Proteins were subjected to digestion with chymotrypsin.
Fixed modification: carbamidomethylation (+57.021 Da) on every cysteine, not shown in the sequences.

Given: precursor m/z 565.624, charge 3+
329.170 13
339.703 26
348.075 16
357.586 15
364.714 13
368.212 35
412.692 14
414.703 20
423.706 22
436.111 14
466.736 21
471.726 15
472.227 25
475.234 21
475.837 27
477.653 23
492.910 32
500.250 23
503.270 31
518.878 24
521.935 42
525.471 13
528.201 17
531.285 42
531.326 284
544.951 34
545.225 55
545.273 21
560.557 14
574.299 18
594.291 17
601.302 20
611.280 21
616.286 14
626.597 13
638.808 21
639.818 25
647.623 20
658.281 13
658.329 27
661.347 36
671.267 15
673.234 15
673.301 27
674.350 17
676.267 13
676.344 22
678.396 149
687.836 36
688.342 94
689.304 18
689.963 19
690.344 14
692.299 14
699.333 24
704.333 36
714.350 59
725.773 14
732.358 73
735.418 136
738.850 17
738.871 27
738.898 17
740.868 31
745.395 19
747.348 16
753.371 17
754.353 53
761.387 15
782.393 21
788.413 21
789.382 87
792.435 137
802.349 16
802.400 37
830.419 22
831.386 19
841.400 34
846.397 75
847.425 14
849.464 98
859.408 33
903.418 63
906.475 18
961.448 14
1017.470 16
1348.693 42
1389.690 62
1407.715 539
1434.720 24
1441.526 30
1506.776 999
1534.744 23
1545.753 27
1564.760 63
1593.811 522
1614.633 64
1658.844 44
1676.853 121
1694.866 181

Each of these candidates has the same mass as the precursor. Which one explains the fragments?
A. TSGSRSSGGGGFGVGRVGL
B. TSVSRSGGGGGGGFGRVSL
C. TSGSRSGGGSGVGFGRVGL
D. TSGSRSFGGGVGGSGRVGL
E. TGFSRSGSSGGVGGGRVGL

Candidate B, TSVSRSGGGGGGGFGRVSL.

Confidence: 99%
Annotated peaks:
y5 531.326
y6 678.396
y6^2+ 339.703
y7 735.418
y7^2+ 368.212
y8 792.435
y9 849.464
y10 906.475
y16 1407.715
y17 1506.776
y18 1593.811
b5 531.285
b8 732.358
b9 789.382
b10 846.397
b10^2+ 423.706
b11 903.418
b13 1017.470
b15^2+ 611.280
b17^2+ 738.871
b18^2+ 782.393
y16-H2O 1389.690
y18-H2O^2+ 788.413
b6-NH3 601.302
b7-H2O^2+ 329.170
b8-H2O 714.350
b10-H2O^2+ 414.703
b12-H2O^2+ 471.726
b18-H2O 1545.753
a9 761.387
precursor 1694.866